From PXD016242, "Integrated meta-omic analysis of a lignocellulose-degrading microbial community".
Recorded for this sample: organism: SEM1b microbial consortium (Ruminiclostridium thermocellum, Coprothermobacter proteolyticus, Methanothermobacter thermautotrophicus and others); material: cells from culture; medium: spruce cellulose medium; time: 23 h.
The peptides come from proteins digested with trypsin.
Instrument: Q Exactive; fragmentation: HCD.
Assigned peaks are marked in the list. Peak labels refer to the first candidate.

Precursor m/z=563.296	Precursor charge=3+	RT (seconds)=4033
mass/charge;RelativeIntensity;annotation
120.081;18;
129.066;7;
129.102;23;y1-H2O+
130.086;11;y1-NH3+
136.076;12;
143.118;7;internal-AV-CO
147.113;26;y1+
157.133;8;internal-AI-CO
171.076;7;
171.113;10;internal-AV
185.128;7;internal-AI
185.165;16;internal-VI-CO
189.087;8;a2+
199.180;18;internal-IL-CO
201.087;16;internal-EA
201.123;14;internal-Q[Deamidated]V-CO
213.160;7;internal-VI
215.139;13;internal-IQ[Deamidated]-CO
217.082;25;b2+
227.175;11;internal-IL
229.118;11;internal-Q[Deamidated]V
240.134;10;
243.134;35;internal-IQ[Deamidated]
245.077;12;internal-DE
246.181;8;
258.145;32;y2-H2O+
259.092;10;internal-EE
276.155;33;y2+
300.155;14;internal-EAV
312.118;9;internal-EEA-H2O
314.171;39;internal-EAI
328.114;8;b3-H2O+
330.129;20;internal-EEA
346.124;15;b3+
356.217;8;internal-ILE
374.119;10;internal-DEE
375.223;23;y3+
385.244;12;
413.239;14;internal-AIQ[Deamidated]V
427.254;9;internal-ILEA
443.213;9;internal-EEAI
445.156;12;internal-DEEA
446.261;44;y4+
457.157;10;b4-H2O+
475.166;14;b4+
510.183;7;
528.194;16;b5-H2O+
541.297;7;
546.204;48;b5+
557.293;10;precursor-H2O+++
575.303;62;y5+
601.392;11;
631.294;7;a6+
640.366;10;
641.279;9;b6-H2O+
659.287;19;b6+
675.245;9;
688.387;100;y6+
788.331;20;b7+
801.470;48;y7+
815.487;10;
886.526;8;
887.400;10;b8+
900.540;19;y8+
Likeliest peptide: TDEEAIQ[Deamidated]VILEAVEK (prob. 75%); TDEEAIQVILEAVEK as its M+1 isotope (prob. 25%)
Deamidation and a 13C precursor both add about 1 Da.
Protein match: Enolase (eno, A3DBQ5) | Protein positions: 217-231 | Protein's organism: Acetivibrio thermocellus | Precursor neutral mass: 1686.866 Da